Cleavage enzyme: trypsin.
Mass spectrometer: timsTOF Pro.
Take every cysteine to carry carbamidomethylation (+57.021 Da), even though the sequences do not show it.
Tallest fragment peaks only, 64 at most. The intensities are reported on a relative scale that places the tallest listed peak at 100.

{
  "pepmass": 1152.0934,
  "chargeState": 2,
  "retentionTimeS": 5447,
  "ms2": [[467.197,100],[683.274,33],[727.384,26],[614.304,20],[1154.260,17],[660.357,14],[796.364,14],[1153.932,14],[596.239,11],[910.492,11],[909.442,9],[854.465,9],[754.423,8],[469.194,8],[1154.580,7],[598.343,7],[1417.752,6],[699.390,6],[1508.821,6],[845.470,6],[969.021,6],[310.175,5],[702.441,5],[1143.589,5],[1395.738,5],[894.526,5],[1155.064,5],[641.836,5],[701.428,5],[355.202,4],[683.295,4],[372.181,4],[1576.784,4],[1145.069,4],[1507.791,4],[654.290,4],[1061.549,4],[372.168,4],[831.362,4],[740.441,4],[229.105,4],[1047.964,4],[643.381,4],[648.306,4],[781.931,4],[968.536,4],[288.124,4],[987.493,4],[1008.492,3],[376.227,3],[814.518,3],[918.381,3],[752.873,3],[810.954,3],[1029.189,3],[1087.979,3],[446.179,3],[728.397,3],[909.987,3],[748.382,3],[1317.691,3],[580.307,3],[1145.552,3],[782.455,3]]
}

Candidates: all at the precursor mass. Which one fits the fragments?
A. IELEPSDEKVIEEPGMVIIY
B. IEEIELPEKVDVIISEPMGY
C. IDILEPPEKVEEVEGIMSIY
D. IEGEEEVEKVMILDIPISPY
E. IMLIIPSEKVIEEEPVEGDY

Best fit: B

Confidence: 99%
Ions assigned:
m/z 372.181: b3+
m/z 467.197: y4+
m/z 596.239: y5+
m/z 614.304: b5+
m/z 683.274: y6+
m/z 699.390: a6+
m/z 727.384: b6+
m/z 754.423: b13++
m/z 796.364: y7+
m/z 810.954: b14++
m/z 845.470: b15-H2O++
m/z 854.465: b15++
m/z 909.442: y8+
m/z 909.987: b16-H2O++
m/z 910.492: b16-NH3++
m/z 1008.492: y9+
m/z 1061.549: b19++
m/z 1143.589: parent-NH3++
m/z 1576.784: y14+